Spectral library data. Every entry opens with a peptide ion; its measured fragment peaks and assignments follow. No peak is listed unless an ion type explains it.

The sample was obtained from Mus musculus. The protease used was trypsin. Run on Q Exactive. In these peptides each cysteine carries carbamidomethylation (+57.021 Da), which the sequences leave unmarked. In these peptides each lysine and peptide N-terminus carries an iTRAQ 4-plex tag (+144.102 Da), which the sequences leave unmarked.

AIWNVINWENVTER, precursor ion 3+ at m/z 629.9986
145.109=78 (whole tag);
159.092=579 (Imm-W);
175.119=392 (y(1));
216.146=290 (b(1));
273.134=178 (WN-CO internal);
301.129=188 (WN internal);
301.235=115 (a(2));
304.161=73 (y(2));
329.230=660 (b(2));
388.183=100 (y(3)-NH3);
405.209=232 (y(3));
430.172=109 (NWE internal);
487.315=208 (a(3));
504.278=144 (y(4));
515.310=347 (b(3));
601.296=109 (y(5)-NH3);
618.321=640 (y(5));
700.427=128 (a(5));
728.422=926 (b(5));
729.353=129 (y(6)-H2O);
747.363=605 (y(6));
841.506=87 (b(6));
933.443=459 (y(7));
1030.459=269 (y(8)-NH3);
1047.485=999 (y(8));
1160.569=133 (y(9))
ID confidence: 0.99

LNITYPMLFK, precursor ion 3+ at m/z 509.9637
120.081=392 (Imm-F);
136.076=415 (Imm-Y);
145.108=317 (whole tag);
291.215=999 (y(1));
372.236=127 (b(2));
438.284=590 (y(2));
485.321=140 (b(3));
551.368=217 (y(3));
568.358=334 (b(4)-H2O);
682.409=106 (y(4));
731.422=111 (b(5)-H2O)
ID confidence: 0.99

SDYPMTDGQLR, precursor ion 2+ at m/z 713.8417
136.076=77 (Imm-Y);
145.108=199 (whole tag);
158.092=90 (y(1)-NH3);
175.119=481 (y(1));
186.087=74 (GQ internal);
201.106=53 (PM-CO internal);
204.145=101 (a(1));
229.100=55 (PM internal);
232.140=157 (b(1));
271.176=97 (y(2)-NH3);
288.202=61 (y(2));
347.168=999 (b(2));
445.175=99 (PMTD internal);
456.257=54 (y(4)-NH3);
473.282=922 (y(4));
482.237=235 (a(3));
510.232=235 (b(3));
588.310=50 (y(5));
630.253=63 (PMTDGQ internal);
689.357=54 (y(6));
738.324=52 (b(5));
820.397=114 (y(7));
900.422=66 (y(8)-NH3);
917.451=687 (y(8));
1080.514=332 (y(9));
1195.540=87 (y(10))
ID confidence: 0.99

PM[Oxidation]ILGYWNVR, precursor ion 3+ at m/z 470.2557
136.076=862 (Imm-Y);
145.109=390 (whole tag);
158.092=154 (y(1)-NH3);
159.092=558 (Imm-W);
175.119=999 (y(1));
388.230=353 (y(3));
389.197=393 (b(2));
474.288=319 (a(3));
502.281=383 (b(3));
574.309=540 (y(4));
608.389=184 (b(5)-CH4SO);
672.389=236 (b(5));
794.393=289 (y(6))
ID confidence: 0.99

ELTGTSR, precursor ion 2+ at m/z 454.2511
112.087=93 (Imm-R-NH3);
145.108=345 (whole tag);
158.093=324 (y(1)-NH3);
159.077=63 (TG internal);
175.119=643 (y(1));
215.139=112 (LT internal);
245.125=317 (y(2)-NH3);
246.157=619 (a(1));
262.151=100 (y(2));
274.152=828 (b(1));
346.172=108 (y(3)-NH3);
359.241=65 (a(2));
387.237=246 (b(2));
403.194=156 (y(4)-NH3);
420.221=300 (y(4));
445.247=162 (precursor-H2O^2+);
470.274=132 (b(3)-H2O);
488.285=84 (b(3));
503.258=71 (y(5)-H2O);
504.241=128 (y(5)-NH3);
521.269=592 (y(5));
527.296=65 (b(4)-H2O);
545.307=179 (b(4));
616.343=105 (y(6)-H2O);
617.328=64 (y(6)-NH3);
628.344=135 (b(5)-H2O);
634.353=999 (y(6))
ID confidence: 0.99

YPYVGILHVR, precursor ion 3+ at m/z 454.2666
110.071=498 (Imm-H);
136.076=874 (Imm-Y);
145.109=760 (whole tag);
158.092=208 (y(1)-NH3);
175.119=999 (y(1));
206.127=302 (y(3)^2+);
233.128=251 (PY-CO internal);
237.135=161 (HV internal);
251.150=293 (LH internal);
261.123=148 (PY internal);
274.187=346 (y(2));
280.178=162 (a(1));
308.173=752 (b(1));
394.220=196 (y(3)-NH3);
411.246=628 (y(3));
524.331=732 (y(4));
540.294=280 (a(3));
568.289=706 (b(3));
694.436=697 (y(6));
724.380=331 (b(5));
793.506=173 (y(7))
ID confidence: 0.99